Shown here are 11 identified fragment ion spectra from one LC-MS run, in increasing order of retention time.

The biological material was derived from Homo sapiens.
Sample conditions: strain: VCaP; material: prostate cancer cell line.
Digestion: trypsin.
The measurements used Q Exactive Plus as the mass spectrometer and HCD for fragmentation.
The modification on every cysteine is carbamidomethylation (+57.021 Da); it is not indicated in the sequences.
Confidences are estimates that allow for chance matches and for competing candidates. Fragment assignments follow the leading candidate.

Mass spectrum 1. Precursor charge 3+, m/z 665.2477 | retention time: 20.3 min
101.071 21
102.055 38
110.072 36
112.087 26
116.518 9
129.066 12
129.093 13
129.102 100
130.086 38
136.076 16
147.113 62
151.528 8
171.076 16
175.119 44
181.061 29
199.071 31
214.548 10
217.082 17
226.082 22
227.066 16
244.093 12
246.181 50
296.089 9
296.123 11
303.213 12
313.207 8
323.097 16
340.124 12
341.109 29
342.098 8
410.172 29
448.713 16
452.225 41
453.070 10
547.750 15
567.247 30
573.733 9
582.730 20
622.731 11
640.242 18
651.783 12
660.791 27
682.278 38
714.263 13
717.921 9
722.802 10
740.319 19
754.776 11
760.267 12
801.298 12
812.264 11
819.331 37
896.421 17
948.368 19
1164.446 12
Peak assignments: 175.119 is y1; 452.225 is y4; 567.247 is y5; 682.278 is y6; 819.331 is y7; 410.172 is y7²⁺; 948.368 is y8; 1164.446 is y10; 582.730 is y10²⁺; 640.242 is y11²⁺; 754.776 is y13²⁺; 244.093 is b2; 573.733 is y10-H2O²⁺; 226.082 is b2-H2O; 227.066 is b2-NH3; 340.124 is b3-H2O; 341.109 is b3-NH3; 101.071 is a1; 199.071 is internal SE-H2O; 217.082 is internal SE; 102.055 is imm E; 110.072 is imm H; 112.087 is imm R-NH3; 136.076 is imm Y
Call: QDNQNDDSEEHDDGGYR
Certainty: 0.90
Modifications: none; Species: Homo sapiens

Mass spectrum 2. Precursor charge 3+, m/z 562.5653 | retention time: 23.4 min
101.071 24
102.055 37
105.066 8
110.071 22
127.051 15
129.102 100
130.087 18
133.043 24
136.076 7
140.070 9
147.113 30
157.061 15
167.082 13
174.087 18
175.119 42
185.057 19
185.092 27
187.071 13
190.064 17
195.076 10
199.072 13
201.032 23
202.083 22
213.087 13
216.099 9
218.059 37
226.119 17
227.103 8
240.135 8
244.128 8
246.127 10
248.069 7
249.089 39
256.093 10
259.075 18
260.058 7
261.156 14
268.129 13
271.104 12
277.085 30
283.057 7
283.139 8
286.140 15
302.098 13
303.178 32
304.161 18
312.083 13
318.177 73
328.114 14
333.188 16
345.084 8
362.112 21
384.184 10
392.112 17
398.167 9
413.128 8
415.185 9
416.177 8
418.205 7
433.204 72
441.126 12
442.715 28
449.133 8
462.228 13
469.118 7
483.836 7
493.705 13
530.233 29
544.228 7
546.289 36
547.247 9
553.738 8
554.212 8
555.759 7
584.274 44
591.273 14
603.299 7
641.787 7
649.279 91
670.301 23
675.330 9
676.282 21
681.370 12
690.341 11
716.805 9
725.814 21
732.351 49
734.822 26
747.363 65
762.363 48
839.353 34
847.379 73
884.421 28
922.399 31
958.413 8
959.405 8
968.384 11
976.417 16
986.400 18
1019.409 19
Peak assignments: 175.119 is y1; 333.188 is y3; 462.228 is y4; 591.273 is y5; 690.341 is y6; 747.363 is y7; 884.421 is y8; 442.715 is y8²⁺; 555.759 is y10²⁺; 584.274 is y11²⁺; 641.787 is y12²⁺; 670.301 is y13²⁺; 734.822 is y14²⁺; 218.059 is b2; 547.247 is y10-NH3²⁺; 725.814 is y14-H2O²⁺; 190.064 is a2; 268.129 is internal GVE-H2O; 286.140 is internal GVE; 302.098 is internal EGD; 415.185 is internal GVEE; 102.055 is imm E; 110.071 is imm H; 133.043 is imm C(cam)
Call: GCEGDGPEHGVEEGTR
Certainty: 0.99
Modifications: only the fixed ones; Species: Homo sapiens

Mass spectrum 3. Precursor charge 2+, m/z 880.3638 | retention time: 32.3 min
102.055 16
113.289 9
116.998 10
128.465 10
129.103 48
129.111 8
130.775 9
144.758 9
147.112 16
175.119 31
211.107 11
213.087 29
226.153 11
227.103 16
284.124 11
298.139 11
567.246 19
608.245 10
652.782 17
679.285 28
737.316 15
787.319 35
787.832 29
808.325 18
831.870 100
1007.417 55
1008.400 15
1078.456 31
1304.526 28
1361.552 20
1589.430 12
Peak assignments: 175.119 is y1; 608.245 is y5; 679.285 is y6; 808.325 is y7; 1007.417 is y9; 1078.456 is y10; 652.782 is y12²⁺; 1361.552 is y13; 787.319 is y15²⁺; 284.124 is b3; 298.139 is internal PEA; 102.055 is imm E
Call: ADPDGPEAQAEACSGER
Certainty: 0.99
Modifications: only the fixed ones; Species: Homo sapiens

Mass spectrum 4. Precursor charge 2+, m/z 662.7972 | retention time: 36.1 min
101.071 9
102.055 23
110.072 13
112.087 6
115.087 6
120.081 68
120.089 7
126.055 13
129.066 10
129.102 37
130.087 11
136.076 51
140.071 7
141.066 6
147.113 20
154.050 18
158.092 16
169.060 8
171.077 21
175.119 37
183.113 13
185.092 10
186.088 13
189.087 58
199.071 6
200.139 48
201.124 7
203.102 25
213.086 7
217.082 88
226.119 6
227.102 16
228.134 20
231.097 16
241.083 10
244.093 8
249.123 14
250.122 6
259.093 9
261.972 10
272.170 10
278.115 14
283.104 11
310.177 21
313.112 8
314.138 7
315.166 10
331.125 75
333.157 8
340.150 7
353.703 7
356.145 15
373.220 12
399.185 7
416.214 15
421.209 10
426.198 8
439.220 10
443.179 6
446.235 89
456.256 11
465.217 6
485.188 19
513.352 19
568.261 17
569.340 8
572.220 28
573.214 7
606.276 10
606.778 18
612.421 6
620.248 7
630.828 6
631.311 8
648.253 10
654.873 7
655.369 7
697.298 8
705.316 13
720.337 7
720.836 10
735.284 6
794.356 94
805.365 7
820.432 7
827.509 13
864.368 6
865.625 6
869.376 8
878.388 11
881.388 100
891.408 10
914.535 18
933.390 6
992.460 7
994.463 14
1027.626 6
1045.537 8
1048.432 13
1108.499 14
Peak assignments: 147.113 is y1; 310.177 is y2; 439.220 is y3; 568.261 is y4; 697.298 is y5; 794.356 is y6; 881.388 is y7; 994.463 is y8; 217.082 is b2; 331.125 is b3; 129.102 is y1-H2O; 130.087 is y1-NH3; 421.209 is y3-H2O; 340.150 is y5-H2O²⁺; 864.368 is y7-NH3; 199.071 is b2-H2O; 313.112 is b3-H2O; 426.198 is b4-H2O; 189.087 is a2; 315.166 is internal NIS; 356.145 is internal PEE; 443.179 is internal SPEE; 485.188 is internal PEEE; 648.253 is internal PEEEY; 102.055 is imm E; 136.076 is imm Y
Call: SENISPEEEYK
Certainty: 0.99
Modifications: none; Species: Homo sapiens

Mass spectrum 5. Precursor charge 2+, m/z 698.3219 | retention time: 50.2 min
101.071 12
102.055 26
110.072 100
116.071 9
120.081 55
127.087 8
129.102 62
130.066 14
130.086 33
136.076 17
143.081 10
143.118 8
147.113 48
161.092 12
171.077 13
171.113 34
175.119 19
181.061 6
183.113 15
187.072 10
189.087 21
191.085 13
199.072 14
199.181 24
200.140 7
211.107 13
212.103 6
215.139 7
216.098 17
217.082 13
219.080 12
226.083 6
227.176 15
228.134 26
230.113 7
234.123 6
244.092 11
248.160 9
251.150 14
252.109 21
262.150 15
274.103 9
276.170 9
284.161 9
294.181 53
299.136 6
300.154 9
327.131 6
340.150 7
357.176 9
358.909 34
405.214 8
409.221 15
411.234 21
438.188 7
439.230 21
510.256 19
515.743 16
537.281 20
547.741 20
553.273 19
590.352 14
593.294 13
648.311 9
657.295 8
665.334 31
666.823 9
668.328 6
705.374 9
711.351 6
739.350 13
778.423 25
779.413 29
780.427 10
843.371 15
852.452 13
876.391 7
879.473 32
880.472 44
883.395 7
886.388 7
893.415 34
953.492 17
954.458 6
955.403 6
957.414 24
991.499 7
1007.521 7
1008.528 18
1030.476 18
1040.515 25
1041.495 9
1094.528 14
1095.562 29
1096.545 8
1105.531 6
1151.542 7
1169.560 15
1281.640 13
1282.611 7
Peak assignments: 147.113 is y1; 294.181 is y2; 510.256 is y4; 657.295 is y5; 843.371 is y6; 957.414 is y7; 547.741 is y8²⁺; 189.087 is b2; 439.230 is b4; 553.273 is b5; 739.350 is b6; 886.388 is b7; 129.102 is y1-H2O; 130.086 is y1-NH3; 276.170 is y2-H2O; 405.214 is y3-H2O; 593.294 is y5-CH4SO; 893.415 is y7-CH4SO; 1030.476 is y8-CH4SO; 515.743 is y8-CH4SO²⁺; 171.077 is b2-H2O; 284.161 is b3-H2O; 955.403 is b8-H2O; 161.092 is a2; 411.234 is a4; 438.188 is internal HNW; 102.055 is imm E; 110.072 is imm H; 120.081 is imm F
Call: STLHNWM(ox)SEFK
Certainty: 0.99
Modifications: oxidation on M7; Species: Homo sapiens
Probably co-isolated: LGESQTLQQFSR/2 at m/z 697.36, with 171.113 is b2; 175.119 is y1; 262.150 is y2; 300.154 is b3; 409.221 is y3; 537.281 is y4; 665.334 is y5; 778.423 is y6; 879.473 is y7; 1007.521 is y8

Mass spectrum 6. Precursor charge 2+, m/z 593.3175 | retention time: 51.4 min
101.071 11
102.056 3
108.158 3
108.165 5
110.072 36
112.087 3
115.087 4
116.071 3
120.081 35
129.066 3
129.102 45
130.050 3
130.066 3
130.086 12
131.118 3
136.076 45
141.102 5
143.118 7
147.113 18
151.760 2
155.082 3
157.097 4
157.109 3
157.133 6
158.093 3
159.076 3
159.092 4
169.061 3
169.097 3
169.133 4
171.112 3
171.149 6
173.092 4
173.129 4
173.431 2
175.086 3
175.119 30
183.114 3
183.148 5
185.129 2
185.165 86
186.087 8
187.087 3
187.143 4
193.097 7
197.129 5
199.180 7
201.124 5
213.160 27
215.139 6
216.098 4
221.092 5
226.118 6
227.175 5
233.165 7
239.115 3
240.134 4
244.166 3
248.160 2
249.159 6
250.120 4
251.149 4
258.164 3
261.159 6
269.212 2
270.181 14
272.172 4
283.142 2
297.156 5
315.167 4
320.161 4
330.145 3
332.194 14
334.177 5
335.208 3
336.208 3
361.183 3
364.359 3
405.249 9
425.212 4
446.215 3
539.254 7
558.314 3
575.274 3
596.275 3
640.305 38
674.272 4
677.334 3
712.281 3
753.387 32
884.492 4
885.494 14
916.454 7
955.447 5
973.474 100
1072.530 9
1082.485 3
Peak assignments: 175.119 is y1; 425.212 is y3; 539.254 is y4; 640.305 is y5; 753.387 is y6; 916.454 is y7; 973.474 is y8; 1072.530 is y9; 213.160 is b2; 270.181 is b3; 157.109 is y1-H2O; 158.093 is y1-NH3; 185.165 is a2; 129.102 is internal VG-CO; 157.097 is internal VG; 187.143 is internal IT-CO; 193.097 is internal GY-CO; 197.129 is internal IT-H2O; 215.139 is internal IT; 216.098 is internal TN; 221.092 is internal GY; 320.161 is internal VGY; 334.177 is internal GYI; 112.087 is imm R-NH3; 136.076 is imm Y
Call: LVGYITNYSR
Certainty: 0.99
Modifications: none; Species: Homo sapiens

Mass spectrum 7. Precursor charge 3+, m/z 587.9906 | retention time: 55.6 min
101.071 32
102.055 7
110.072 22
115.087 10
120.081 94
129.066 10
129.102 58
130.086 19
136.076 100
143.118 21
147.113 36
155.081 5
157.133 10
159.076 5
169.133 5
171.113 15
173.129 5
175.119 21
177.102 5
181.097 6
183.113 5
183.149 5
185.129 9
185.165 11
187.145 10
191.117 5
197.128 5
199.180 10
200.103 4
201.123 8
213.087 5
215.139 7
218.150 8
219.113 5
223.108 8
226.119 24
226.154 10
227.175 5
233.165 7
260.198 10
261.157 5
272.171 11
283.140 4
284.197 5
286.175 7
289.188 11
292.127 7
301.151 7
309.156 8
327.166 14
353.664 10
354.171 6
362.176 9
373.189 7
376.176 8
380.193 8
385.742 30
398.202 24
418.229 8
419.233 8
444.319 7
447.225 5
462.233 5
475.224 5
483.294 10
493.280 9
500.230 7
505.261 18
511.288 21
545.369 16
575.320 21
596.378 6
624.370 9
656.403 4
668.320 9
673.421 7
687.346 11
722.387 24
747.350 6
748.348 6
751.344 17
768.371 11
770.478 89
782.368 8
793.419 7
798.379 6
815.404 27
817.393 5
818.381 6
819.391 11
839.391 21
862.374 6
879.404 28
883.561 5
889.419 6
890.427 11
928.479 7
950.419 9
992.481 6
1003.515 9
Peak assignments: 147.113 is y1; 260.198 is y2; 187.145 is y3²⁺; 444.319 is y4; 545.369 is y5; 673.421 is y6; 770.478 is y7; 385.742 is y7²⁺; 883.561 is y8; 226.154 is b2; 373.189 is b3; 751.344 is b6; 376.176 is b6²⁺; 879.404 is b7; 992.481 is b8; 129.102 is y1-H2O; 130.086 is y1-NH3; 656.403 is y6-NH3; 687.346 is b6-CH4SO; 815.404 is b7-CH4SO; 862.374 is b7-NH3; 283.140 is internal QTA-H2O; 286.175 is internal TAL; 301.151 is internal QTA; 309.156 is internal PQT-H2O; 327.166 is internal PQT; 398.202 is internal PQTA; 511.288 is internal PQTAL; 624.370 is internal PQTALL; 101.071 is imm Q; 136.076 is imm Y
Call: KPM(ox)TNYQIPQTALLK
Certainty: 0.99
Modifications: oxidation on M3; Species: Homo sapiens

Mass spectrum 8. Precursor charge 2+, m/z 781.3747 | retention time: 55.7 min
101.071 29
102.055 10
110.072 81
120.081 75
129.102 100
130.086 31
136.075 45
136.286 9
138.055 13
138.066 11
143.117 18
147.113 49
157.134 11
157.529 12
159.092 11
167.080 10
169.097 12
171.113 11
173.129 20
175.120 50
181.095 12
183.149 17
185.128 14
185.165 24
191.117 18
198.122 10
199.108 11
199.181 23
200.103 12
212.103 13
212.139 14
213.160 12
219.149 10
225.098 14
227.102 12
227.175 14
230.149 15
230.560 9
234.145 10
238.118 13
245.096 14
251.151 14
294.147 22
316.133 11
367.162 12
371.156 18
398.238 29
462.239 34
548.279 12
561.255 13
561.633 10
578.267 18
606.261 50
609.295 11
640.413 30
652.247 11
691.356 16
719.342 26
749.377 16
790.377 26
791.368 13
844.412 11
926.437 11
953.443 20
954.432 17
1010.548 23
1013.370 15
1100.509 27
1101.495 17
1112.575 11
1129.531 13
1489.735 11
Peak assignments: 147.113 is y1; 294.147 is y2; 462.239 is y4; 609.295 is y5; 606.261 is b6; 719.342 is b7; 790.377 is b8; 953.443 is b9; 1100.509 is b10; 129.102 is y1-H2O; 130.086 is y1-NH3; 230.149 is y2-CH4SO; 398.238 is y4-CH4SO; 578.267 is a6; 749.377 is precursor-CH4SO²⁺; 316.133 is internal PAM(ox); 101.071 is imm Q; 110.072 is imm H; 120.081 is imm F; 136.075 is imm Y
Call: (pyro)-QVSNGHIAYFPAM(ox)K
Certainty: 0.99
Modifications: cyclisation to pyroglutamate on the N-terminus and oxidation on M13; Species: Homo sapiens

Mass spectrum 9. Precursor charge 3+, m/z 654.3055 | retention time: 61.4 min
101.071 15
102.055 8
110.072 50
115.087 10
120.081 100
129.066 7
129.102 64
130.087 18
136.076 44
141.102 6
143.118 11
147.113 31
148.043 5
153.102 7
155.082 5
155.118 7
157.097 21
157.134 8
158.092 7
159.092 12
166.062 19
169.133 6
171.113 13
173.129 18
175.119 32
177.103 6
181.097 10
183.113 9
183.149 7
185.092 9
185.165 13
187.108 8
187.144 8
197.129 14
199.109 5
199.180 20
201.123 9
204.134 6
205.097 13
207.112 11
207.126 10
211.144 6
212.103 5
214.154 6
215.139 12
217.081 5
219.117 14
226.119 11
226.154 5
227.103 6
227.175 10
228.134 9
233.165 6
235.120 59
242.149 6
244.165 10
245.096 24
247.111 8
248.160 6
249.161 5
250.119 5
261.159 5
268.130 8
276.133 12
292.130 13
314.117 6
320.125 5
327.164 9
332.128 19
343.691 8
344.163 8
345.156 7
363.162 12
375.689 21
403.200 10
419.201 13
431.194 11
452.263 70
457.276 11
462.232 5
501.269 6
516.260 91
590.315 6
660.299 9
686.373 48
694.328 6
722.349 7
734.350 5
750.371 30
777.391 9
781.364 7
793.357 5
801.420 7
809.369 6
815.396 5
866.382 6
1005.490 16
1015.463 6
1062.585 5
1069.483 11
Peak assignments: 175.119 is y1; 419.201 is y3; 516.260 is y4; 327.164 is y5²⁺; 750.371 is y6; 375.689 is y6²⁺; 1069.483 is y9; 722.349 is y13²⁺; 815.396 is y15²⁺; 185.092 is b2; 332.128 is b3; 431.194 is b4; 793.357 is b8; 158.092 is y1-NH3; 452.263 is y4-CH4SO; 250.119 is y4-NH3²⁺; 686.373 is y6-CH4SO; 343.691 is y6-CH4SO²⁺; 1005.490 is y9-CH4SO; 268.130 is b3-CH4SO; 314.117 is b3-H2O; 157.097 is a2; 403.200 is a4; 228.134 is internal GAV; 276.133 is internal FGA; 292.130 is internal SFG; 320.125 is internal GFD; 344.163 is internal PM(ox)V; 110.072 is imm H; 120.081 is imm F
Call: SPM(ox)VSFGAVGFDPHPPM(ox)R
Certainty: 0.99
Modifications: oxidation on M3 and oxidation on M17; Species: Homo sapiens

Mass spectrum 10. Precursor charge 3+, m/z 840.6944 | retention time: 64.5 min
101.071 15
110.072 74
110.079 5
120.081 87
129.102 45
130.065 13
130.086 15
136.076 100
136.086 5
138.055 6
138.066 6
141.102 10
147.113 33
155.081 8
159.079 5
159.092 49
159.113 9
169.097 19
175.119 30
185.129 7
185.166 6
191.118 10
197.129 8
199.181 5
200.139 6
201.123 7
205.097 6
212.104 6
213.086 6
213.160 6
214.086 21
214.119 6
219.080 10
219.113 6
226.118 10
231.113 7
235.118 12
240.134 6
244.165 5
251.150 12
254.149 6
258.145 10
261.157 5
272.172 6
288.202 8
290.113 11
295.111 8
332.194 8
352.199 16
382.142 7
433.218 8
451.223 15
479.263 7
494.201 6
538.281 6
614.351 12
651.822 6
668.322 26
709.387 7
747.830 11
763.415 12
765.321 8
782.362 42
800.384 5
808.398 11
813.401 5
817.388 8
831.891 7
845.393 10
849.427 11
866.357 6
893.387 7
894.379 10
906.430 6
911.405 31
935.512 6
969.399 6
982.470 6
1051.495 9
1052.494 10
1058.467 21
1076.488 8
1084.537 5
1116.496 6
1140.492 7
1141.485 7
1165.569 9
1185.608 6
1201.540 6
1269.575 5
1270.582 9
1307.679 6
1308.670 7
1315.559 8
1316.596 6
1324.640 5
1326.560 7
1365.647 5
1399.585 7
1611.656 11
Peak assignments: 175.119 is y1; 288.202 is y2; 668.322 is y5; 782.362 is y6; 911.405 is y7; 1058.467 is y8; 494.201 is b4; 845.393 is b7; 1201.540 is b11; 1315.559 is b12; 765.321 is y6-NH3; 893.387 is y7-H2O; 894.379 is y7-NH3; 290.113 is b3-H2O; 213.086 is internal PD; 235.118 is internal HP; 251.150 is internal LH; 295.111 is internal M(ox)F; 352.199 is internal TLH; 538.281 is internal WTLH; 110.072 is imm H; 120.081 is imm F; 136.076 is imm Y; 159.092 is imm W
Call: GSYWTLHPDSGNM(ox)FENGCYLR
Certainty: 0.99
Modifications: oxidation on M13; Species: Homo sapiens

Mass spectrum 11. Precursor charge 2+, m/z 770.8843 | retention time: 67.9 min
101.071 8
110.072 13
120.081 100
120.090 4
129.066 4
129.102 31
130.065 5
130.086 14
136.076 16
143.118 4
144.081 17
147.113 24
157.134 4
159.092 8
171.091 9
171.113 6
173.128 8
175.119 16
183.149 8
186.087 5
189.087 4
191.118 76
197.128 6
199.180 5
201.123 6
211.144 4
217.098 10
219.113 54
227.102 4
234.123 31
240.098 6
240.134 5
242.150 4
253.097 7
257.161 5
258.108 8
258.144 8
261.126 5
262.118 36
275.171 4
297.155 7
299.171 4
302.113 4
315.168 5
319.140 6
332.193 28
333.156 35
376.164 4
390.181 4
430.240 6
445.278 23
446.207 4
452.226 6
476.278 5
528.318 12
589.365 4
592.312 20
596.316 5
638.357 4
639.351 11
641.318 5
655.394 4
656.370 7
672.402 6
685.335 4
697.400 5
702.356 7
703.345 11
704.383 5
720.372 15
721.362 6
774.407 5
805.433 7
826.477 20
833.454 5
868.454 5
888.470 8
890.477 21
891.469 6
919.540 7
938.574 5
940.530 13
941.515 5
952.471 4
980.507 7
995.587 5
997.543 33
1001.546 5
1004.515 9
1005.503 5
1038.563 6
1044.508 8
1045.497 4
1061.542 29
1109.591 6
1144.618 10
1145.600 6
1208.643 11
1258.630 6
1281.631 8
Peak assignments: 147.113 is y1; 275.171 is y2; 332.193 is y3; 445.278 is y4; 592.312 is y5; 720.372 is y6; 833.454 is y7; 890.477 is y8; 1004.515 is y9; 1061.542 is y10; 219.113 is b2; 333.156 is b3; 129.102 is y1-H2O; 130.086 is y1-NH3; 257.161 is y2-H2O; 258.144 is y2-NH3; 315.168 is y3-NH3; 528.318 is y5-CH4SO; 656.370 is y6-CH4SO; 703.345 is y6-NH3; 826.477 is y8-CH4SO; 997.543 is y10-CH4SO; 1044.508 is y10-NH3; 1144.618 is y11-CH4SO; 191.118 is a2; 143.118 is internal GL-CO; 171.113 is internal GL; 186.087 is internal GQ; 234.123 is internal FN-CO; 242.150 is internal LQ; 261.126 is internal M(ox)L; 262.118 is internal FN; 299.171 is internal GLQ; 319.140 is internal NFG; 376.164 is internal FGNG; 446.207 is internal GLQM(ox); 101.071 is imm Q; 120.081 is imm F
Call: AFNFGNGLQM(ox)LGQK
Certainty: 0.90
Also possible: AFEQLM(ox)TDLTLSR (prob. 0.05)
More than one peptide fits the precursor and some of the fragments.
Modifications: oxidation on M10